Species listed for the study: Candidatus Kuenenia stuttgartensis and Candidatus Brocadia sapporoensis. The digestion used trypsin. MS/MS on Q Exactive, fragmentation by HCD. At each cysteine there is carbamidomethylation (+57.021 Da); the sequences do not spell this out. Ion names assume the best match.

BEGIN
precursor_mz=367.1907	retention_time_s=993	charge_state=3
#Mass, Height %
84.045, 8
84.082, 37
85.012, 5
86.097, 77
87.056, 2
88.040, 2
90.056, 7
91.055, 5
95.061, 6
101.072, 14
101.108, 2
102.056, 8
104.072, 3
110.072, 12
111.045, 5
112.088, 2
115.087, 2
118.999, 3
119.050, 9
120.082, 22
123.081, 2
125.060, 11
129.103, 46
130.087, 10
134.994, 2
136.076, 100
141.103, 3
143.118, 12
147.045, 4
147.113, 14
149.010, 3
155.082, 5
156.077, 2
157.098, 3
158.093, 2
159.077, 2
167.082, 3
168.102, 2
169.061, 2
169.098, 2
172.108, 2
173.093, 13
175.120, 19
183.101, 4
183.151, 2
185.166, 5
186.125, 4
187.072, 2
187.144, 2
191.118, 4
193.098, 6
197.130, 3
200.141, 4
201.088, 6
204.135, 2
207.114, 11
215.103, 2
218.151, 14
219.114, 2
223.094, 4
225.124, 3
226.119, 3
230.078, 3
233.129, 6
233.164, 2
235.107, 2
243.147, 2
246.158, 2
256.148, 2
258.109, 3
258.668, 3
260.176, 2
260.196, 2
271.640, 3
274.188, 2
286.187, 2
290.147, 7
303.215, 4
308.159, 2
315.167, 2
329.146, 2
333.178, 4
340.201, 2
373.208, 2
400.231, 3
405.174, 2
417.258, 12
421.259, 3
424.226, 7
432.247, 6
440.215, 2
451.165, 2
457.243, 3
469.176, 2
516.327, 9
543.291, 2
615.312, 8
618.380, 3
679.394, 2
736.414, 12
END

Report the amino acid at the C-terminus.
Arginine, written R.

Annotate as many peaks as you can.
immonium Y = 136.076, immonium K-NH3 = 84.082, y1+ = 175.120, y3+ = 417.258, y6+ = 736.414, a2+ = 207.114, y4+ = 516.327, immonium E-H2O = 84.045, immonium E = 102.056, y7-H2O++ = 424.226, y2+ = 303.215, y3-NH3+ = 400.231, internal AEG = 258.109, y4++ = 258.668, b2+ = 235.107, y1-NH3+ = 158.093, y5++ = 340.201, y5+ = 679.394, immonium R-NH3 = 112.088, immonium N = 87.056, y2-NH3+ = 286.187, immonium K = 101.108

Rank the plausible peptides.
YAEGYVNKR
Confidence: 99%

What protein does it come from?
Serine hydroxymethyltransferase (glyA, A0A2C9CE24, Kuenenia stuttgartiensis), residues 51 to 59.